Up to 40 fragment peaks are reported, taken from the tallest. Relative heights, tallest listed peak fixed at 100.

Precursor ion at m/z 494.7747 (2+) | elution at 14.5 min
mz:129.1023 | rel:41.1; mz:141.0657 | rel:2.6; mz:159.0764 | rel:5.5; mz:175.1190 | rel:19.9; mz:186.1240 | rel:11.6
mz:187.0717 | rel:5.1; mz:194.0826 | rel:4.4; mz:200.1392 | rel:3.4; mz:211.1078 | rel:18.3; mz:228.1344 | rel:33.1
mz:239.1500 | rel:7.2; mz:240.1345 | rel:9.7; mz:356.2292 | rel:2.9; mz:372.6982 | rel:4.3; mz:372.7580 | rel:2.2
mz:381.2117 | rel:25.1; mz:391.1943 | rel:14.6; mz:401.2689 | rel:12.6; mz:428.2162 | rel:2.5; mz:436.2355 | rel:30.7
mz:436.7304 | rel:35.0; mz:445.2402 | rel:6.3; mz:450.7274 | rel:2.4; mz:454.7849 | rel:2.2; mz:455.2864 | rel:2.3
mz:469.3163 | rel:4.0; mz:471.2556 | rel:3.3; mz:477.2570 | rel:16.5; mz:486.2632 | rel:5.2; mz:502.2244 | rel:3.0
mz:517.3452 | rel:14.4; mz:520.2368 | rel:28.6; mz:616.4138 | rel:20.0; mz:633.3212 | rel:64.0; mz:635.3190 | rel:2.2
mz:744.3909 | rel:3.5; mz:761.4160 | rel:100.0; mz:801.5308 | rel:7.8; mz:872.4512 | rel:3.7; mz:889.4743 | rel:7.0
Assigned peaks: y1 +R 175.1190; y3 +SE 391.1943; y4 +E 520.2368; y5 +L 633.3212; y6 +K 761.4160; y6++ 381.2117; y7 +Q 889.4743; y7++ 445.2402; b2 +VQ 228.1344; b3 +K 356.2292; b4 +L 469.3163; y4-H2O 502.2244; y6-NH3 744.3909; y6-NH3++ 372.6982; y7-NH3 872.4512; y7-H2O++ 436.2355; y7-NH3++ 436.7304; b2-NH3 211.1078; a2 200.1392; p-NH3++ 486.2632
Assignment: VQKLESER (secure, 99%)
Modified residues: none
Elemental formula: C41H73N13O15
Calculated monoisotopic mass: 987.5349 Da
Mass error: -0.1 ppm
Precursor neutral mass: 987.535 Da
Stretches of unproven order: S6-E7

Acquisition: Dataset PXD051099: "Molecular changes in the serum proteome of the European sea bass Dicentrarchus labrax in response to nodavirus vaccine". The biological source of the sample is Dicentrarchus labrax. The sample: material: blood serum. The proteins underwent trypsin digestion. The mass spectrometer used for acquisition was Orbitrap Exploris 480.